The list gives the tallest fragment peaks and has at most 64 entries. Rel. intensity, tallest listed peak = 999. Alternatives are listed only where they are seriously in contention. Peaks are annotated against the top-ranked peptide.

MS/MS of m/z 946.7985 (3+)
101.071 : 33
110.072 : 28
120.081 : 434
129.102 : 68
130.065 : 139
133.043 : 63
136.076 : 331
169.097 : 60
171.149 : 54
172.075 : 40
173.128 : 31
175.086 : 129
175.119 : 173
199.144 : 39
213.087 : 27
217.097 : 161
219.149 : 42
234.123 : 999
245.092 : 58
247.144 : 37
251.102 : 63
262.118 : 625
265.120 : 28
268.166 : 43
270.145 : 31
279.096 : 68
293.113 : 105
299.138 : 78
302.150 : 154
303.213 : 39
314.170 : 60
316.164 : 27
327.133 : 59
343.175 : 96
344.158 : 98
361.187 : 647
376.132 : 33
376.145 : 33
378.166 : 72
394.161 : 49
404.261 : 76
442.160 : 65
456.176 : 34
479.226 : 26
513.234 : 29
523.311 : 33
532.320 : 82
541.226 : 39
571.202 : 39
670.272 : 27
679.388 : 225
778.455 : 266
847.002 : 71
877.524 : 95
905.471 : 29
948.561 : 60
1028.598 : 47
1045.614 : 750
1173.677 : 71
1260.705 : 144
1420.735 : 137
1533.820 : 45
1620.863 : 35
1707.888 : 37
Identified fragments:
175.119: y1 +R
303.213: y2 +K
404.261: y3 +T
532.320: y4 +Q
679.388: y5 +F
778.455: y6 +V
877.524: y7 +V
948.561: y8 +A
1045.614: y9 +P
523.311: y9++
1173.677: y10 +Q
1260.705: y11 +S
1420.735: y12 +C[Carbamidomethyl]
1533.820: y13 +L
1620.863: y14 +S
1707.888: y15 +S
262.118: b2 +NF
361.187: b3 +V
245.092: b2-NH3
343.175: b3-H2O
344.158: b3-NH3
234.123: a2
169.097: int. PA
171.149: int. VV-CO
199.144: int. VV
219.149: int. FV-CO
247.144: int. FV
251.102: int. DY-CO
265.120: int. YE-CO
268.166: int. PAV
279.096: int. DY
293.113: int. YE
299.138: int. YY-CO
314.170: int. VVD
327.133: int. YY
378.166: int. VDY
394.161: int. YET
442.160: int. DYY
456.176: int. YYE
541.226: int. VDYY
571.202: int. DYYE
101.071: imm. Q
120.081: imm. F
133.043: imm. C(cam)
136.076: imm. Y
Peptide matches:
1. NFVVDYYETSSLC[Carbamidomethyl]SQPAVVFQTKR	0.99
Mods: carbamidomethylation on C13
Elemental formula: C127H192N32O40S
Mass error: +1.5 ppm
Observed mass: 2837.374 Da

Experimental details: Species: Homo sapiens. Experimental condition: material: peripheral blood mononuclear cells; treatment: inflammatory stimulation; extract: nuclear proteins; method: Q Exactive LC-MS/MS. The enzyme used for digestion was trypsin. Method used for fragmentation: HCD.